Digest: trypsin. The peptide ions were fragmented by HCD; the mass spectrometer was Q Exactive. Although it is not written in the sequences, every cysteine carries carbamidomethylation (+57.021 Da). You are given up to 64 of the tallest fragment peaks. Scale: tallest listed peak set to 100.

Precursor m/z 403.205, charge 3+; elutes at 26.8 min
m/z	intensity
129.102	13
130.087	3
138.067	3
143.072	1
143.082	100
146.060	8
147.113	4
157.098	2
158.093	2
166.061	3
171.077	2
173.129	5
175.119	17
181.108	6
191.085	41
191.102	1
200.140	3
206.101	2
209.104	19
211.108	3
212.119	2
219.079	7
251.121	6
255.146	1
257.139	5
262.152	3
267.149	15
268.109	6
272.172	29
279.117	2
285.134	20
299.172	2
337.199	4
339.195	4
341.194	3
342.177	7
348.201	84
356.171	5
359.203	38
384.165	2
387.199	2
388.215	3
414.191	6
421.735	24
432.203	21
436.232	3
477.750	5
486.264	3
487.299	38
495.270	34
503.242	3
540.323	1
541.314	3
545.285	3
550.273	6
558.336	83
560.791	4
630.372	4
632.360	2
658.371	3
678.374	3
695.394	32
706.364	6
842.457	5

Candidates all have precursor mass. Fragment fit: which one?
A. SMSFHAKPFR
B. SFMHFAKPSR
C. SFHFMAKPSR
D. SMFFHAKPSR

D

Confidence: very strong
Fragment annotation:
  158.093 y(1)-17
  175.119 y(1)
  181.108 internal-HA-28
  191.085 a(2)
  200.140 internal-AK
  209.104 internal-HA
  219.079 b(2)
  251.121 internal-MF-28
  257.139 internal-FH-28
  262.152 y(2)
  279.117 internal-MF
  285.134 internal-FH
  337.199 internal-HAK
  339.195 y(6)-18^2
  341.194 y(3)-18
  342.177 y(3)-17
  348.201 y(6)^2
  356.171 internal-FHA
  359.203 y(3)
  421.735 y(7)^2
  432.203 internal-FFH
  486.264 y(8)-18^2
  487.299 y(4)
  495.270 y(8)^2
  503.242 internal-FFHA
  540.323 y(5)-18
  541.314 y(5)-17
  558.336 y(5)
  560.791 y(9)^2
  678.374 y(6)-17
  695.394 y(6)
  842.457 y(7)